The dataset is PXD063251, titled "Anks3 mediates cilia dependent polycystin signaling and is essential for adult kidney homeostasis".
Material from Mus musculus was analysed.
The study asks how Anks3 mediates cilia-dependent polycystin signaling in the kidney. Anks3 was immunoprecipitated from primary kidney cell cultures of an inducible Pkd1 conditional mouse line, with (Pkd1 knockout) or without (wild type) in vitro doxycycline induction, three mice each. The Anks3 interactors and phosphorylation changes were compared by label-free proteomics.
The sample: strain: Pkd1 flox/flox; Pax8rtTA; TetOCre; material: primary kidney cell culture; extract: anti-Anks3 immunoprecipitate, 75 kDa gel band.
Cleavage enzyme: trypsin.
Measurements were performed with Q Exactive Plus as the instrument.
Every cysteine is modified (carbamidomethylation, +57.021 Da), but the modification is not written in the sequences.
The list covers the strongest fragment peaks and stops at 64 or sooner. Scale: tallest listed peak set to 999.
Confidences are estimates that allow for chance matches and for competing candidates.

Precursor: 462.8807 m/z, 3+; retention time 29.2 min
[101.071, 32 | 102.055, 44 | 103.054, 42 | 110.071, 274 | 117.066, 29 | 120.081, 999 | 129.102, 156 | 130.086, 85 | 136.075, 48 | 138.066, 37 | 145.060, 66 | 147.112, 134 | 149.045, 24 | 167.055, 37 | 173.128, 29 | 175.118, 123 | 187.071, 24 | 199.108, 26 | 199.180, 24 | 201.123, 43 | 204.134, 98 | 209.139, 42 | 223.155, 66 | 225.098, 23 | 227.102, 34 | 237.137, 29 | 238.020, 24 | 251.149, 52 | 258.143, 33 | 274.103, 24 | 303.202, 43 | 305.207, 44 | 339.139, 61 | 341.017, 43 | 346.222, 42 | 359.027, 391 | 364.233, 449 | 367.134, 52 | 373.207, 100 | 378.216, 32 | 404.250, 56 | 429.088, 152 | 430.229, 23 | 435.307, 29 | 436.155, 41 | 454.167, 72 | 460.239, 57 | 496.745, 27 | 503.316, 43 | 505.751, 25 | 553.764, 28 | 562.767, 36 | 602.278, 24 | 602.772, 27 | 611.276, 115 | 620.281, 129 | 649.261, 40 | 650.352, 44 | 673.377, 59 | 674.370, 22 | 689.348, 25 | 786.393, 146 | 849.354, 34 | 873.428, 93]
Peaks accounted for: 120.081 = Imm-F, 110.071 = Imm-H, 129.102 = y1-H2O, 786.393 = y7, 147.112 = y1, 620.281 = y12 2+, 611.276 = y12-H2O 2+, 373.207 = y3, 873.428 = y8, 130.086 = y1-NH3, 339.139 = internal GGHS, 460.239 = y4, 367.134 = internal N(deam)GGH, 102.055 = Imm-E, 562.767 = y11 2+, 227.102 = internal PE, 258.143 = y2-H2O, 101.071 = Imm-Q, 553.764 = y11-H2O 2+, 496.745 = y9-H2O 2+, 199.108 = internal PT, 689.348 = y6, 505.751 = y9 2+, 225.098 = internal HS
Sequence: FN(deam)GGHSPTQSPEK
Certainty: very high, 99%
Mods: deamidation on N2
Chemical formula: C59H87N17O22
Theoretical neutral mass: 1385.6212 Da
Error: -0.6 ppm
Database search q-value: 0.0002
Precursor neutral mass: 1385.620 Da